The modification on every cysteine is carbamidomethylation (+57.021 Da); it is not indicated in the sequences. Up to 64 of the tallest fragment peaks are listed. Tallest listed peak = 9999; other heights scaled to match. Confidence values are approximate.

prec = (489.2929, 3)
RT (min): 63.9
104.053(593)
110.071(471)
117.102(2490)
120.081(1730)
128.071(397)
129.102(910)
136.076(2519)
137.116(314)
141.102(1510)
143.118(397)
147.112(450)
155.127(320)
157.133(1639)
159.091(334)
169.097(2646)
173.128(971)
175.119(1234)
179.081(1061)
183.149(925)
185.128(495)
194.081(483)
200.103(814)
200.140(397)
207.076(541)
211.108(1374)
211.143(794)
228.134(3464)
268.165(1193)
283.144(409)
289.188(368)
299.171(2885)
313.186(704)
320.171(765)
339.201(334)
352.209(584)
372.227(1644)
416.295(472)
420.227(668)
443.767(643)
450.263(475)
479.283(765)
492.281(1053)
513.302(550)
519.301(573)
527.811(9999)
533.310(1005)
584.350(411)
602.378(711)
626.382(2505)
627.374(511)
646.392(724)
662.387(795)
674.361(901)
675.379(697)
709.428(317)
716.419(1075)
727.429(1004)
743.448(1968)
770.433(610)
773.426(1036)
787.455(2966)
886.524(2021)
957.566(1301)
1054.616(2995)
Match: VQAIPAVANWIKR (confidence 99%)
Modified residues: none | Calculated monoisotopic mass: 1464.8565 Da | Mass error: +0.2 ppm | Bonds covered: 10 of 12 | Source protein: Hematopoietic prostaglandin D synthase (HPGDS, O60760) | Precursor neutral mass: 1464.857 Da | Order taken from the database: V1-Q2, I11-K12
Explained peaks: int PA-CO 141.10 | int AI-CO 157.13 | imm. W 159.09 | int PA 169.10 | y1 175.12 | int IP-CO 183.15 | int AI 185.13 | int QA 200.10 | a2 200.14 | b2-NH3 211.11 | int IP 211.14 | b2 228.13 | int PAV 268.17 | b3 299.17 | int QAI 313.19 | int PAVA 339.20 | y3 416.30 | y7 2+ 443.77 | y8 2+ 479.28 | b5-NH3 492.28 | y9-NH3 2+ 519.30 | y9 2+ 527.81 | y10 2+ 584.35 | y4 602.38 | b7-NH3 662.39 | y12-NH3 2+ 675.38 | y5 716.42 | y6-NH3 770.43 | y6 787.46 | y7 886.52 | y8 957.57 | y9 1054.62

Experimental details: The sample was obtained from Homo sapiens. The proteins were cleaved with trypsin. Spectra were acquired by HCD fragmentation.